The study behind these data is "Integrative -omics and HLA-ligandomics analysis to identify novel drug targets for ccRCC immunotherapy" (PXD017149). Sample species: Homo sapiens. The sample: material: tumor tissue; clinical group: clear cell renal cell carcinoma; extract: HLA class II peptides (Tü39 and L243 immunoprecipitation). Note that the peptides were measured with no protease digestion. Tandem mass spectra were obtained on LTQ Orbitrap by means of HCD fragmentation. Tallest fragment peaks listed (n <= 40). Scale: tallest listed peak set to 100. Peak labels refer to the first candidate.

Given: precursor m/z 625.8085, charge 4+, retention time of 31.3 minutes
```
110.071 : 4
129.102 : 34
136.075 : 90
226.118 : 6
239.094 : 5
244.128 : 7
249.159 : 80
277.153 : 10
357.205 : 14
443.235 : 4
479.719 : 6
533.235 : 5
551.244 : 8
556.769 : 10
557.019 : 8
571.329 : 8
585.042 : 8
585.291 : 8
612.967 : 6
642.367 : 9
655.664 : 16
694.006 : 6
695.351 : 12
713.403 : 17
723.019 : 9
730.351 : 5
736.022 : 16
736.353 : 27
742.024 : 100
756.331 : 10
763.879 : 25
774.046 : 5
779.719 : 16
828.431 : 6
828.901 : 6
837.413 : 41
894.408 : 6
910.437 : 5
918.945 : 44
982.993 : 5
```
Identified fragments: [(443.235, "y5"), (571.329, "y6 +K"), (642.367, "y7 +A"), (713.403, "y8 +A"), (357.205, "y8^2+"), (828.431, "y9 +D"), (695.351, "y14^2+"), (763.879, "y15^2+ +H"), (837.413, "y16^2+ +F"), (918.945, "y17^2+ +Y"), (612.967, "y17^3+"), (982.993, "y18^2+ +K"), (655.664, "y18^3+"), (694.006, "y19^3+ +D"), (723.019, "y20^3+ +S"), (742.024, "y21^3+ +G"), (556.769, "y21^4+"), (779.719, "y22^3+ +I"), (585.042, "y22^4+"), (277.153, "b2 +YI"), (894.408, "b15^2+"), (828.901, "y16-NH3^2+"), (910.437, "y17-NH3^2+"), (249.159, "a2"), (244.128, "internal-DK"), (110.071, "immonium H"), (136.075, "immonium Y"), (557.019, "y21^4+ 13C"), (585.291, "y22^4+ 13C")]
Leading candidate: YIGSDKYFHARGNYDAAKRGPGG (0.99)
Modified residues: none | Backbone bonds with an ion: 14 of 22 | Stretches of unproven order: A10-Y14, R19-G23